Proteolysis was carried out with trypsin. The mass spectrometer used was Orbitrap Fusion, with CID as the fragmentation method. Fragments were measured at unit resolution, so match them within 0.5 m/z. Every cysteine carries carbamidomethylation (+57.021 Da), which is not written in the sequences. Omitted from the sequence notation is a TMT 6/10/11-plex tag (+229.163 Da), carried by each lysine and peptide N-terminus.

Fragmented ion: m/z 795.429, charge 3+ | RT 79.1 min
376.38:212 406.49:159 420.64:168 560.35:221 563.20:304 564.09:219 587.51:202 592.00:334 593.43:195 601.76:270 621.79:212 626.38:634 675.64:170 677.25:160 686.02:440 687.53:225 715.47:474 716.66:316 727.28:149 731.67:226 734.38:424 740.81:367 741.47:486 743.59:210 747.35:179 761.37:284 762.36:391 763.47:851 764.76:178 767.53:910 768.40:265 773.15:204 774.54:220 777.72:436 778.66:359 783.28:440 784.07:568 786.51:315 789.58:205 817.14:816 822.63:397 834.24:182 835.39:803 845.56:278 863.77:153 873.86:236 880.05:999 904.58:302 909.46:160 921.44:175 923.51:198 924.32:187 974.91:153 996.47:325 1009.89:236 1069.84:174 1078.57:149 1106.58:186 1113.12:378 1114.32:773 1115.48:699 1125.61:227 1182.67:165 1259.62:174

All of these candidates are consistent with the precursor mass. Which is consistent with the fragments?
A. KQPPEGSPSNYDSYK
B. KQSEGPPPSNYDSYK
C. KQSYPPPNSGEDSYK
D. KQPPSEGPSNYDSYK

Answer: D

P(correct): 0.99
Marked peaks: 376.38 -> y1 +K, 626.38 -> y3 +SY, 741.47 -> y4 +D, 904.58 -> y5 +Y, 601.76 -> y8++ +PSN, 1259.62 -> y9 +G, 835.39 -> y13++, 587.51 -> b1 +K, 715.47 -> b2 +Q, 909.46 -> b4 +PP, 1125.61 -> b6 +SE, 1182.67 -> b7 +G, 592.00 -> b7++, 740.81 -> b10++ +PSN, 822.63 -> b11++ +Y, 880.05 -> b12++ +D, 923.51 -> b13++ +S, 687.53 -> a2, 789.58 -> precursor-H2O+++